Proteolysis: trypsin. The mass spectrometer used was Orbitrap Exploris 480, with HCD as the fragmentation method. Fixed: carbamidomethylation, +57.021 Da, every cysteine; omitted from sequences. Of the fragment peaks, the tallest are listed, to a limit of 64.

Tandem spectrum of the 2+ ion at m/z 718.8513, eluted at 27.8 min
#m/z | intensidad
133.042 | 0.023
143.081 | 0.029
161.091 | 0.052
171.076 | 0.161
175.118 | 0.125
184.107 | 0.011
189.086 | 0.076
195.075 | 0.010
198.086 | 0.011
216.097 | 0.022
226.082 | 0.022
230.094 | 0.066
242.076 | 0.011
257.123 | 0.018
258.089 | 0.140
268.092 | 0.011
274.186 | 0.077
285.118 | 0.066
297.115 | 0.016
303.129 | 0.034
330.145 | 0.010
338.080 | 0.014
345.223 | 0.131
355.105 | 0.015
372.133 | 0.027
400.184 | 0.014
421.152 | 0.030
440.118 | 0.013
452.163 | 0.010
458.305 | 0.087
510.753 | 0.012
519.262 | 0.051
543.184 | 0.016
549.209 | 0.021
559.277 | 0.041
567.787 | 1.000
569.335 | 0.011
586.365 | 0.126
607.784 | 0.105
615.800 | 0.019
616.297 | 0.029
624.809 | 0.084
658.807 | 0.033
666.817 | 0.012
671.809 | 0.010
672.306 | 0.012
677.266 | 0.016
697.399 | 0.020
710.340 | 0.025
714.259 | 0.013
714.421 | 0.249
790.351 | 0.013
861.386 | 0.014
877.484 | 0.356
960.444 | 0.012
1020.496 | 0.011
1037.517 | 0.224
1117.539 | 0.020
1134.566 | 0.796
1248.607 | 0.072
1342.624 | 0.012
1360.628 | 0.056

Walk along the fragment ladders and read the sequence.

The neutral mass is 1435.688 Da for the 2+ precursor at m/z 718.8513.

y series, C-terminal residue first, counted from water plus a proton (19.018):
y1 175.118: +156.100 = R
y2 274.186: +99.068 = V
y3 345.223: +71.037 = A
y4 458.305: +113.082 = L/I
y5 586.365: +128.060 = Q
y6 714.421: +128.056 = Q
y7 877.484: +163.063 = Y
y8 1037.517: +160.033 = C(+57.02)
y9 1134.566: +97.049 = P
y10 1248.607: +114.041 = N
The last y ion falls 188.09 short of MH+, which corresponds to a gap, perhaps S + T

b ladder, starting at 1.007 for a proton, read from the N-terminus:
b2 189.086: +188.079 = a gap, perhaps G + M, or S + T
b3 303.129: +114.043 = N
b4 400.184: +97.055 = P

Combined: [188.079]NPCYQQLAVR. These steps give only the mass of each gap. L is written for L/I.

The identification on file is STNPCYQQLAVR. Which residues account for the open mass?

ST weighs 188.080, for the gap of 188.079.
The peptide's calculated mass is 1435.688 Da.

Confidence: 99%
Assignments: 133.042 [imm(C(cam))], 161.091 [a2], 171.076 [b2-18], 175.118 [y1], 189.086 [b2], 198.086 [internal TN-18], 216.097 [internal TN], 230.094 [internal PC-28], 257.123 [internal QQ], 258.089 [internal PC], 274.186 [y2], 285.118 [b3-18], 303.129 [b3], 345.223 [y3], 372.133 [internal NPC], 400.184 [b4], 421.152 [internal PCY], 458.305 [y4], 510.753 [y8-17^2], 519.262 [y8^2], 543.184 [b5-17], 549.209 [internal PCYQ], 559.277 [y9-17^2], 567.787 [y9^2], 569.335 [y5-17], 586.365 [y5], 616.297 [y10-17^2], 624.809 [y10^2], 666.817 [y11-17^2], 677.266 [internal PCYQQ], 697.399 [y6-17], 710.340 [prec-17^2], 714.421 [y6], 790.351 [internal PCYQQL], 877.484 [y7], 1020.496 [y8-17], 1037.517 [y8], 1117.539 [y9-17], 1134.566 [y9], 1248.607 [y10]